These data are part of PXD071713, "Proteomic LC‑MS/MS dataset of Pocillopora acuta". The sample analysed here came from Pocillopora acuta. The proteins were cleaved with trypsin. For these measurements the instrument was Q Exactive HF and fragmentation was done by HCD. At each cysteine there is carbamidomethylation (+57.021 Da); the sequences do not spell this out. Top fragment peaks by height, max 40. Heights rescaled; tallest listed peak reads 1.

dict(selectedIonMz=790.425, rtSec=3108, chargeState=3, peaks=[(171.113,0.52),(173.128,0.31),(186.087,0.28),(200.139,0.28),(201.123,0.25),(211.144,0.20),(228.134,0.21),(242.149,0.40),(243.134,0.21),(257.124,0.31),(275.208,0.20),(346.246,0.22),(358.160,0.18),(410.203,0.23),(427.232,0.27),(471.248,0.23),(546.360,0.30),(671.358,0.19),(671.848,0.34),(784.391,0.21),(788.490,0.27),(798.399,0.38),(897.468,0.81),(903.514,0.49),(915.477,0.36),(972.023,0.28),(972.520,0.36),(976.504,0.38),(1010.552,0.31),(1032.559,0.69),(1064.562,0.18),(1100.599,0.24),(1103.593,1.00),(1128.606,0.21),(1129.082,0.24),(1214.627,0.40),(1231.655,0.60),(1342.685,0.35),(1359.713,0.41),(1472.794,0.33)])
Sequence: LGAGQIEEVIQQAEDELSLAKK, confident
Chemical formula: C102H173N27O37
Share of listed intensity explained: 88%
Backbone bonds with an ion: 15 of 21
Protein match: NADH dehydrogenase [ubiquinone] 1 alpha subcomplex subunit 5 (PMEA_00005564, A0AAU9WHB3)
Neutral mass: 2368.253 Da
Residues the ladder does not order: L1-G2, G4-Q5, E16-L17, S18-L19
Annotated peaks: 171.113 [b2] | 173.128 [internal-LS-CO] | 186.087 [internal-GQ] | 200.139 [internal-AK] | 201.123 [internal-LS] | 242.149 [b3] | 243.134 [internal-IE] | 257.124 [internal-QQ] | 275.208 [y2] | 346.246 [y3] | 358.160 [internal-EEV] | 410.203 [b5-NH3] | 427.232 [b5] | 471.248 [internal-IEEV] | 546.360 [y5] | 671.358 [y12-H2O^2] | 671.848 [y12-NH3^2] | 788.490 [y7] | 798.399 [b8] | 897.468 [b9] | 903.514 [y8] | 915.477 [y16^2] | 972.023 [y17^2] | 972.520 [y17^2 iso1] | 1010.552 [b10] | 1032.559 [y9] | 1064.562 [y19^2] | 1103.593 [y10] | 1214.627 [y11-NH3] | 1231.655 [y11] | 1342.685 [y12-NH3] | 1359.713 [y12] | 1472.794 [y13]